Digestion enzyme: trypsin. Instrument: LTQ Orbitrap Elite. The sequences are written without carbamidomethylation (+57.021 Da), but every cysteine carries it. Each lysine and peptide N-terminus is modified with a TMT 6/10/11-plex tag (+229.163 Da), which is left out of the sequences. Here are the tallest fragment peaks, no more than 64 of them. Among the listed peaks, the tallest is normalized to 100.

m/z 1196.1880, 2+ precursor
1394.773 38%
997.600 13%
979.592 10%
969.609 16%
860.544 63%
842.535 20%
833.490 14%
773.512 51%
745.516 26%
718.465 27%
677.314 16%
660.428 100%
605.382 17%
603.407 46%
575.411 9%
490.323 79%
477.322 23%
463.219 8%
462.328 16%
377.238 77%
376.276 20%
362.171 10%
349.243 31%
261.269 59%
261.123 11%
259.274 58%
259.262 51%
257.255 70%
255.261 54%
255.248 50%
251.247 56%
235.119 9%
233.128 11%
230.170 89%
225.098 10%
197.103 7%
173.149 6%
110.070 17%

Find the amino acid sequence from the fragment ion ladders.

Precursor neutral mass is 2390.361 Da (m/z 1196.1880, charge state 2+).

Series: y; read from: C-terminus; start: water plus a proton (19.018):
y1 376.276: +357.258 = K(+229.16)
y2 477.322: +101.046 = T
y3 605.382: +128.060 = Q
y4 718.465: +113.083 = L/I
y5 833.490: +115.025 = D
y ion 1394.773: +561.283 = a gap that this step does not resolve
Going from the last y ion to the whole peptide (MH+): 996.60 = a gap that this step does not resolve

b ladder from the N-terminus, baseline proton = 1.007:
b1 377.238: +376.231 = F with the terminal +229.16
b2 490.323: +113.085 = L/I
b3 603.407: +113.084 = L/I
b4 660.428: +57.021 = G
b5 773.512: +113.084 = L/I
b6 860.544: +87.032 = S
b7 997.600: +137.056 = H

Sequence with mass gaps: FLLGLSH{561.283}DLQTK. Mass does not tell L from I, so L stands for either.

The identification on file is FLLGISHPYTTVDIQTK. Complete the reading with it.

561.283 = PYTTV (calculated 561.280)
Its calculated mass is 2390.362 Da, and the precursor gives 2390.361.

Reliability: 99%
Fragment matches: 376.276 is y1, 477.322 is y2, 605.382 is y3, 718.465 is y4, 833.490 is y5, 1394.773 is y10, 377.238 is b1, 490.323 is b2, 603.407 is b3, 660.428 is b4, 773.512 is b5, 860.544 is b6, 997.600 is b7, 842.535 is b6-H2O, 979.592 is b7-H2O, 349.243 is a1, 462.328 is a2, 575.411 is a3, 745.516 is a5, 969.609 is a7, 197.103 is internal SH-CO, 225.098 is internal SH, 233.128 is internal PY-CO, 235.119 is internal HP, 261.123 is internal PY, 362.171 is internal PYT, 463.219 is internal PYTT, 677.314 is internal PYTTVD, 110.070 is imm H, 230.170 is tag ion